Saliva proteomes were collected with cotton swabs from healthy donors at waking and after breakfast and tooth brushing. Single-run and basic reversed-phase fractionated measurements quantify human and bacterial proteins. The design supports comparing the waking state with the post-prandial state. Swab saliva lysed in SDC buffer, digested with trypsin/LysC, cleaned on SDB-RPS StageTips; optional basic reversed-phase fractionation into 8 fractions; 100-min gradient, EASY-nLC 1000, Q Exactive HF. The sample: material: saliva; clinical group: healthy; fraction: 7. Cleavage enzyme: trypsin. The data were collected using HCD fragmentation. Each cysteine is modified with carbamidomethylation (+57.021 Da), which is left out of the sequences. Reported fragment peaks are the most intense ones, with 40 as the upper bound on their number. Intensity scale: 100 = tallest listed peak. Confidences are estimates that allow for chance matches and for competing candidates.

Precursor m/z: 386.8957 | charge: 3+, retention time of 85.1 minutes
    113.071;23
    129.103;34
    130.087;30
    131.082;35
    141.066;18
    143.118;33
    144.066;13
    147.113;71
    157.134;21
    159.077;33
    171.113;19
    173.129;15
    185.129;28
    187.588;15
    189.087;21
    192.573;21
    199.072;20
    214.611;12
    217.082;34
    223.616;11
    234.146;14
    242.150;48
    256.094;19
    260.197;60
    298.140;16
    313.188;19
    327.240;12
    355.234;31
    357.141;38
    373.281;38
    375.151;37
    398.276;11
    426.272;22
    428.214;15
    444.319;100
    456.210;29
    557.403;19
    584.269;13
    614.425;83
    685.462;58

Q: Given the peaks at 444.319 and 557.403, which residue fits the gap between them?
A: A gap of 113.084 fits leucine or isoleucine (L/I), residue mass 113.084.

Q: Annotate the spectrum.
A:
129.10,y1-H2O
130.09,y1-NH3
131.08,a2
141.07,b2-H2O
143.12,internal-VA-CO
147.11,y1
157.13,internal-LA-CO
159.08,b2
171.11,internal-VA
185.13,internal-LA
189.09,internal-TD-CO
199.07,internal-TD-H2O
217.08,internal-TD
242.15,internal-AGL
256.09,b3-H2O
260.20,y2
313.19,internal-AGLA
355.23,internal-GLAL
357.14,b4-H2O
373.28,y3
375.15,b4
444.32,y4
456.21,b5-H2O
557.40,y5
584.27,b7-H2O
614.43,y6
685.46,y7

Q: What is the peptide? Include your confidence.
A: GTDTVAGLALIK (0.99)

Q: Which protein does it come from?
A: Nicotinamide phosphoribosyltransferase (NAMPT, P43490), residues 217 to 228.

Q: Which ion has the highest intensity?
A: The signal at m/z 444.319 is annotated y4: the last 4 residues (ALIK), charge 1+.

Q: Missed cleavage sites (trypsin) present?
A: The peptide contains none.